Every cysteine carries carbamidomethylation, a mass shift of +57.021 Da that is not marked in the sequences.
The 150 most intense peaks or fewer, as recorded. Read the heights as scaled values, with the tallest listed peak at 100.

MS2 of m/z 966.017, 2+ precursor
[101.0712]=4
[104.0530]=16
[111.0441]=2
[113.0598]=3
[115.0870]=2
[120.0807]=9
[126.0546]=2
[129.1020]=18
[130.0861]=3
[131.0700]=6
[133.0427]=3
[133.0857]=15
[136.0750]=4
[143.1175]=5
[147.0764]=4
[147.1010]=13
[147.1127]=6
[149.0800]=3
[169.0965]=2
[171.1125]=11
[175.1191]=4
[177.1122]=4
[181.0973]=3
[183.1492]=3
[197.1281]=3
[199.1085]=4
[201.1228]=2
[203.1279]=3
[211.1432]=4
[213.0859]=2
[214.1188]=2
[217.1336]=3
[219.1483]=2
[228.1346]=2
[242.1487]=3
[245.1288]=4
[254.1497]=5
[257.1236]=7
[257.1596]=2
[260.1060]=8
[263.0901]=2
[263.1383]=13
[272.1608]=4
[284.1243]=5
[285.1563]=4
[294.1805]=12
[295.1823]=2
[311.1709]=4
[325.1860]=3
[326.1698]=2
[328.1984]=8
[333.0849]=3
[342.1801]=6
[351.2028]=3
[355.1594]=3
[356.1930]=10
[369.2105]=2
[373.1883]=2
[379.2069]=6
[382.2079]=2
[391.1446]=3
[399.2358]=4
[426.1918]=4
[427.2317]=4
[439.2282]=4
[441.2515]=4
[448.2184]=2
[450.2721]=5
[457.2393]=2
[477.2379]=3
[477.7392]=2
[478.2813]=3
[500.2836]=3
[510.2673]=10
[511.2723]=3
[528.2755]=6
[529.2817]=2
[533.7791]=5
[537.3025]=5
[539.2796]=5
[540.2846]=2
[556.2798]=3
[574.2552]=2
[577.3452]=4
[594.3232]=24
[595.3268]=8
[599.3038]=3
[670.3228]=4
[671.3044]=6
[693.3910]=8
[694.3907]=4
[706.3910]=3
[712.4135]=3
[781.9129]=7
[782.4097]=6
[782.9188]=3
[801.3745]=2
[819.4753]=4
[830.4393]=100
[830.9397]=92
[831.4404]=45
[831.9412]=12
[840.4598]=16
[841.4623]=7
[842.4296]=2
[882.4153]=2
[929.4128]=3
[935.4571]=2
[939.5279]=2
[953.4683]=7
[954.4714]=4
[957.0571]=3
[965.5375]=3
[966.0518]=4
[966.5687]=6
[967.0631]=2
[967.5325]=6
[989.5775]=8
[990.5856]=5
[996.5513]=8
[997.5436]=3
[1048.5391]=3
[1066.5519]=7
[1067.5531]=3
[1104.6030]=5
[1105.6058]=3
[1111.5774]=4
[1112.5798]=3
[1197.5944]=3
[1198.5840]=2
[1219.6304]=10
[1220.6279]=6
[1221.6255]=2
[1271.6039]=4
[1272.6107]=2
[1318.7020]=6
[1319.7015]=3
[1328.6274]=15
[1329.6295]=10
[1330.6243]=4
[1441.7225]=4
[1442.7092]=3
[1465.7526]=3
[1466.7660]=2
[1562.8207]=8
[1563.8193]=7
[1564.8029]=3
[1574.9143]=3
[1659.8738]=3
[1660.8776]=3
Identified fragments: y15++ at 830.4393; y15++ isotope at 830.9397; y15++ 2nd isotope at 831.4404; y15++ 3rd isotope at 831.9412; b2 at 171.1125; y11 at 1219.6304; Imm-F at 120.0807; y14 at 1562.8207; y9 at 989.5775; y14 isotope at 1563.8193; y14++ at 781.9129; int(PPFVDD) at 671.3044; y14++ isotope at 782.4097; y12 at 1318.7020; int(PPF) at 342.1801; y11 isotope at 1220.6279; y3 at 379.2069; b3-H2O at 254.1497; y10 at 1104.6030; a2 at 143.1175; y9 isotope at 990.5856; b3 at 272.1608; y1 at 175.1191; int(PPFV) at 441.2515; y7 at 819.4753; y5 at 577.3452; int(PPFVD) at 556.2798; y6 at 706.3910; y12 isotope at 1319.7015; y10 isotope at 1105.6058; y15 isotope at 1660.8776; y15 at 1659.8738; y4 at 478.2813; b4-H2O at 351.2028; y11 2nd isotope at 1221.6255; b4 at 369.2105
Suggested sequence: GLTPPFVDDGLIEVVGFR
Probability: 0.99
Modified residues: none
Molecular formula: C90H139N21O26
Intensity explained: 44%
Backbone bonds with an ion: 13 of 17
Neutral mass: 1930.019 Da
Residues the ladder does not order: G1-L2, P5-F6, G10-L11, G16-F17

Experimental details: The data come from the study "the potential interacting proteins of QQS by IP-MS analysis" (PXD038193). organism=Arabidopsis thaliana. The study looks for proteins that interact with QQS in Arabidopsis anthers at flower stages 12-15. Anthers from plants overexpressing tagged QQS (35S:QQS-Flag or 35S:QQS-GFP) and from wild type were immunoprecipitated with anti-FLAG or anti-GFP and analysed by MS. Wild type serves as the background control for each tag. The sample: material: anthers; time: flower stage 12-15; genotype: QQS overexpression (35S:QQS-Flag); extract: anti-FLAG immunoprecipitation. The digest was prepared with trypsin. The instrument in this experiment was LTQ; ions were fragmented by HCD.